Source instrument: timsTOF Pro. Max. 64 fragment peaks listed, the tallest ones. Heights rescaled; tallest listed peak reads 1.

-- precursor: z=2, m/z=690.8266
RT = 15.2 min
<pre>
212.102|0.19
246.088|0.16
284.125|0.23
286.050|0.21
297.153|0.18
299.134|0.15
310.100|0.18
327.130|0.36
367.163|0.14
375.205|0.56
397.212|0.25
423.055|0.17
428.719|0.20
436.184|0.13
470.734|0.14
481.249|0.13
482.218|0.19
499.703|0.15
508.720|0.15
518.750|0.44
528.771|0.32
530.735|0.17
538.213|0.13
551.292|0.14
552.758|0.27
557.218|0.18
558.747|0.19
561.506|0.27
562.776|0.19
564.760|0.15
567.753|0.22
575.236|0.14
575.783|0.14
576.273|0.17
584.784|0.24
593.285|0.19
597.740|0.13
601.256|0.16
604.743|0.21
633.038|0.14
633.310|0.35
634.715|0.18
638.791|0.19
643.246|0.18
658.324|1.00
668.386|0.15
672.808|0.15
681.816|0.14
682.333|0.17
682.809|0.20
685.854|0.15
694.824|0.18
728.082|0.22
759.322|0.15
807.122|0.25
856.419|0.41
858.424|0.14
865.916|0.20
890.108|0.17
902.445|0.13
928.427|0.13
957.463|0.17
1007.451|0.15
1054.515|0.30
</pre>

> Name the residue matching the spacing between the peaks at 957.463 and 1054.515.
The gap is 97.052, which matches proline (P), residue mass 97.053.

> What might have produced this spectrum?
DPNPTPTPGEPMK [99%]

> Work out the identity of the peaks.
internal-PGE (284.125), a3 (299.134), b3-NH3 (310.100), b3 (327.130), y3 (375.205), y8²⁺ (428.719), y9-NH3²⁺ (470.734), y10-H2O²⁺ (518.750), y11-H2O²⁺ (575.783), y11-NH3²⁺ (576.273), y11²⁺ (584.784), y12²⁺ (633.310), y6 (658.324), prec-H2O²⁺ (681.816), y8 (856.419), y9 (957.463), y10 (1054.515)

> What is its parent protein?
Oil body-associated protein 2C (LOC101492455, A0A1S2XCR9, Cicer arietinum), residues 17 to 29.

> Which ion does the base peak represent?
At m/z 658.324 the ion is y6, which denotes the last 6 residues (PGEPMK), charge 1+.

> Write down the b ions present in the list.
b3.

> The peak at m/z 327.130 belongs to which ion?
Identity of m/z 327.130: b3 - the first 3 residues (DPN), charge 1+.